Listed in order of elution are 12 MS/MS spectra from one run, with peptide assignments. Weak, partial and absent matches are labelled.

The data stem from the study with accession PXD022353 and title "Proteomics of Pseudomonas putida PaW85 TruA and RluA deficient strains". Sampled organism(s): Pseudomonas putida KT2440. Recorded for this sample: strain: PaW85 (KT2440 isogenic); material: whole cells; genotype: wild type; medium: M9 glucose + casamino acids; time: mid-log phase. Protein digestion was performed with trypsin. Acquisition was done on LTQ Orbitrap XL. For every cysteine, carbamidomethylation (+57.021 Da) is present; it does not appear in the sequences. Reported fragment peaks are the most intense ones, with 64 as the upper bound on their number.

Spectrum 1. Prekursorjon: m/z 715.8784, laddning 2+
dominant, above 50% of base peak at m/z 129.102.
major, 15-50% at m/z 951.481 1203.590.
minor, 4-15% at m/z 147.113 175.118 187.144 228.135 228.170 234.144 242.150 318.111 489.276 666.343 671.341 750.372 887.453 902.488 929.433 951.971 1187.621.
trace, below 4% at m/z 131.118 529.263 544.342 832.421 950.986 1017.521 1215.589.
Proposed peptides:
  VKADN[+0.9840]SGVDLANVK | 90%
Modified residues: deamidation on N5
Protein's organism: Pseudomonas putida
Identified fragments:
| m/z | ion |
|---|---|
| 129.102 | y1-H2O |
| 1203.590 | y12 |
| 228.170 | b2 |
| 902.488 | y9 |
| 666.343 | y13²⁺ |
| 147.113 | y1 |
| 1017.521 | y10 |
| 544.342 | y5 |
| 529.263 | b5 |

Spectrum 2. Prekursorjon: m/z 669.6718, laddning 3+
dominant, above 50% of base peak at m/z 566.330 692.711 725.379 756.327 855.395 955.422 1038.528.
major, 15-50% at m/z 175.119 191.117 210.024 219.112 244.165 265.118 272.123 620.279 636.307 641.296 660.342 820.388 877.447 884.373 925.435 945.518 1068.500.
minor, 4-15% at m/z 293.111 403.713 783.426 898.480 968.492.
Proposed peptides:
  FLERYDTIIVDEAHER with an M+1 precursor | 90%
Modified residues: none
Protein's organism: Pseudomonas putida
Identified fragments:
| m/z | ion |
|---|---|
| 855.395 | y7 |
| 756.327 | y6 |
| 1038.528 | b8 |
| 925.435 | b7 |
| 175.119 | y1 |
| 641.296 | y5 |
| 968.492 | y8 |

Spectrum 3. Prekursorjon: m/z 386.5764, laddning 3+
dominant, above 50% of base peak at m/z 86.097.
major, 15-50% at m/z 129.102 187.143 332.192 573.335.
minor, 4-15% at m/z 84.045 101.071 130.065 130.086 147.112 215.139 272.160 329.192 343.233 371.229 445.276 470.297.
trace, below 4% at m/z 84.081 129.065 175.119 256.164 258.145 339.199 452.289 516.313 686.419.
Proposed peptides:
  TIGVVLGALGQK with an M+2 precursor | 99%
Modified residues: none
Protein's organism: Pseudomonas putida
Identified fragments:
| m/z | ion |
|---|---|
| 86.097 | imm. L/I |
| 573.335 | y6 |
| 187.143 | a2 |
| 332.192 | y3 |
| 129.102 | y1-H2O |
| 445.276 | y4 |
| 147.112 | y1 |
| 371.229 | b4 |
| 272.160 | b3 |
| 84.045 | imm. Q-NH3 |
| 101.071 | imm. Q |
| 215.139 | b2 |
| 343.233 | a4 |
| 470.297 | b5 |
| 130.086 | y1-NH3 |
| 129.065 | internal-GA |
| 84.081 | imm. K-NH3 |
| 516.313 | y5 |
| 452.289 | b5-H2O |
| 256.164 | internal-GVV |
| 686.419 | y7 |
| 258.145 | y2-NH3 |

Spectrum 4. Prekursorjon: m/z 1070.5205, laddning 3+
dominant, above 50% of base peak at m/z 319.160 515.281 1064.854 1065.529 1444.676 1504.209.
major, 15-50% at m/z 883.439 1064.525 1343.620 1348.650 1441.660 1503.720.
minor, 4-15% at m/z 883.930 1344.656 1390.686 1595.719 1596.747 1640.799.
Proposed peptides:
  SRYGNYIGGEFVTPVKGQYFENTSPVN[+0.9840]GK | 85%
  none of these | 15%
Modified residues: deamidation on N27
Protein's organism: Pseudomonas putida
Identified fragments:
| m/z | ion |
|---|---|
| 319.160 | y3 |
| 1444.676 | b13 |
| 1504.209 | b27²⁺+i |
| 515.281 | y5 |
| 1064.854 | p-NH3³⁺ |
| 1441.660 | y13 |
| 1503.720 | b27²⁺ |
| 883.439 | y16²⁺ |
| 1064.525 | p-H2O³⁺ |
| 1343.620 | b12 |
| 1640.799 | b15 |

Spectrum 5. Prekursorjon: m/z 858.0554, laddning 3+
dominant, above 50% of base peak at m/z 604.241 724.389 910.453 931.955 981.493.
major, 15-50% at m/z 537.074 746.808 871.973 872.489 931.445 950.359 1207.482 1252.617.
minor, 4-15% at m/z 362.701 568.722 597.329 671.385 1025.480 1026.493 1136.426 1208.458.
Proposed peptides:
  CHTSMHN[-17.0265]VWAIGDVAGEPMLAHR | 35%
  none of these | 65%
Identified fragments:
| m/z | ion |
|---|---|
| 604.241 | b10²⁺ |
| 724.389 | y6 |
| 910.453 | y8 |
| 981.493 | y9 |
| 1207.482 | b10 |
| 1252.617 | y12 |
| 950.359 | b8 |
| 746.808 | b13²⁺ |
| 1136.426 | b9 |
| 568.722 | b9²⁺ |
| 362.701 | y6²⁺ |

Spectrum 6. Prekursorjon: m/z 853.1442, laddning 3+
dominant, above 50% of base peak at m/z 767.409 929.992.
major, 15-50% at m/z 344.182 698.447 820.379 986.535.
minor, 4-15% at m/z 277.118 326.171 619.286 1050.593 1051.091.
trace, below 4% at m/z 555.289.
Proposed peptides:
  ITELKLPLDHPDEALREAIVQR with an M+1 precursor | 50%
  ITELKLPIDHPEEDLRAAIVQR with an M+1 precursor | 5%
  none of these | 45%
The evidence is split between these peptides.
Identified fragments for the leading candidate:
| m/z | ion |
|---|---|
| 929.992 | y16²⁺ |
| 767.409 | y13²⁺ |
| 986.535 | y17²⁺ |
| 698.447 | b6 |
| 344.182 | b3 |
| 326.171 | b3-H2O |

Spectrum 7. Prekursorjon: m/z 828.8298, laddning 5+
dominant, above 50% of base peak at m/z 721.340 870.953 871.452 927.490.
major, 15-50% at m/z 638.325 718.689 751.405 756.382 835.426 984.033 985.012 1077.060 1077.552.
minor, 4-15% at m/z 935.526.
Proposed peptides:
  QQIITADHDQHKEQIAQWLLANETFDKAIIFTNTR with an M+3 precursor | 80%
  Q[+0.9840]QIITADHDQHKEQIAQWLLANETFDKAIIFTNTR with an M+2 precursor | 5%
  none of these | 15%
The extra dalton could be deamidation or an isotope peak.
Protein's organism: Pseudomonas putida
Identified fragments for the leading candidate:
| m/z | ion |
|---|---|
| 927.490 | y16²⁺ |
| 871.452 | y15²⁺+i |
| 870.953 | y15²⁺ |
| 984.033 | y17²⁺ |
| 751.405 | y6 |
| 638.325 | y5 |
| 1077.552 | y27³⁺ |
| 835.426 | y14²⁺ |
| 1077.060 | y18²⁺ |
| 935.526 | y8 |

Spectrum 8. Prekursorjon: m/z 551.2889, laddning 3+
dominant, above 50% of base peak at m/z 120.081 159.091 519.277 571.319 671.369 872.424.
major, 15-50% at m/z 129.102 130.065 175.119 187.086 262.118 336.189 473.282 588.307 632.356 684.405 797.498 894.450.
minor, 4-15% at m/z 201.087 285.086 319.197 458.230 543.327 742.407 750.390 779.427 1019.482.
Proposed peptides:
  ARETLWDFIAEATK with an M+1 precursor | 99%
Modified residues: none
Protein's organism: Pseudomonas putida
Identified fragments:
| m/z | ion |
|---|---|
| 120.081 | imm. F |
| 159.091 | imm. W |
| 519.277 | y5 |
| 571.319 | b5 |
| 872.424 | b7 |
| 588.307 | y10-H2O²⁺ |
| 632.356 | y6 |
| 129.102 | y1-H2O |
| 894.450 | y8 |
| 1019.482 | b8 |
| 779.427 | y7 |
| 201.087 | internal-AE |
| 458.230 | b4 |
| 319.197 | y3 |
| 543.327 | a5 |

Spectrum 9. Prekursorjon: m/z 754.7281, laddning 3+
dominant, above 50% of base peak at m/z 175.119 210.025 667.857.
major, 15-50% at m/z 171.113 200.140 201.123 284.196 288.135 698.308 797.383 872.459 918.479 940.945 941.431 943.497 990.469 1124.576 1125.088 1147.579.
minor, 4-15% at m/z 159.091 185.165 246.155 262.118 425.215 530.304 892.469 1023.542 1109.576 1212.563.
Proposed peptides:
  YQQELPLIQGFADNLGQVAR with an M+2 precursor | 85%
  none of these | 15%
Modified residues: none
Protein's organism: Pseudomonas putida
Identified fragments:
| m/z | ion |
|---|---|
| 175.119 | y1 |
| 872.459 | b7 |
| 1147.579 | y11 |
| 943.497 | y9 |
| 530.304 | y5 |
| 246.155 | y2 |

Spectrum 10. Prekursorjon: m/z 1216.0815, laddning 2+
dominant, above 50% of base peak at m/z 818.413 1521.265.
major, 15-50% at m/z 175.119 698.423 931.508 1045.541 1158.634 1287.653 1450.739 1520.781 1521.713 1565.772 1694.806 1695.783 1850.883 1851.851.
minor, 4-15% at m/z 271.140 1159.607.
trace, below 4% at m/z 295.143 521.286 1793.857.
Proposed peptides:
  IGDFFGVEDYELNLPAEQFAR with an M+1 precursor | 99%
Modified residues: none
Protein's organism: Pseudomonas putida
Identified fragments:
| m/z | ion |
|---|---|
| 818.413 | y7 |
| 1694.806 | y14 |
| 1850.883 | y16 |
| 1045.541 | y9 |
| 1565.772 | y13 |
| 1158.634 | y10 |
| 1450.739 | y12 |
| 931.508 | y8 |
| 1287.653 | y11 |
| 175.119 | y1 |
| 1793.857 | y15 |
| 295.143 | internal-FF |
| 521.286 | y4 |

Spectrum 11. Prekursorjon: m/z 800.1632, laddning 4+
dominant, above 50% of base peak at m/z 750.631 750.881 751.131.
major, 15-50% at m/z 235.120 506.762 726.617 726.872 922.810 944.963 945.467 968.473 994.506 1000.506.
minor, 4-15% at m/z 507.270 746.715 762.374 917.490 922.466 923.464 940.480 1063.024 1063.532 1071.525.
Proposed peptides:
  PVPHDLLADLHVTADAFQALMDKDQGLHK with an M+2 precursor | 90%
Modified residues: none
Protein's organism: Pseudomonas putida
Identified fragments:
| m/z | ion |
|---|---|
| 750.881 | y27⁴⁺+i |
| 751.131 | y27⁴⁺+2i |
| 750.631 | y27⁴⁺ |
| 945.467 | y17²⁺+i |
| 994.506 | y18²⁺ |
| 944.963 | y17²⁺ |
| 1000.506 | y27³⁺ |
| 1063.532 | y19²⁺+i |
| 923.464 | y8-NH3 |
| 1071.525 | y9 |
| 922.466 | y25³⁺ |
| 940.480 | y8 |
| 1063.024 | y19²⁺ |
| 746.715 | y20³⁺ |

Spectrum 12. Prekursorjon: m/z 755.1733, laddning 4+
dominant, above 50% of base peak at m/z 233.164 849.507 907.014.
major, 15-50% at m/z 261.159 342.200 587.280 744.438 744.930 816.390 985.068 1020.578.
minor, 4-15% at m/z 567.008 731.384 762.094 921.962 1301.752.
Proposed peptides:
  FILLDEPFAGVDPISVGDIKQIIHHLK with an M+3 precursor | 90%
Modified residues: none
Identified fragments:
| m/z | ion |
|---|---|
| 849.507 | y15²⁺ |
| 233.164 | a2 |
| 907.014 | y16²⁺ |
| 744.438 | y13²⁺ |
| 985.068 | y18²⁺ |
| 261.159 | b2 |
| 587.280 | internal-PFAGVD |
| 1020.578 | y19²⁺ |
| 342.200 | internal-LLD |
| 762.094 | y21³⁺ |
| 731.384 | b6 |
| 1301.752 | y11 |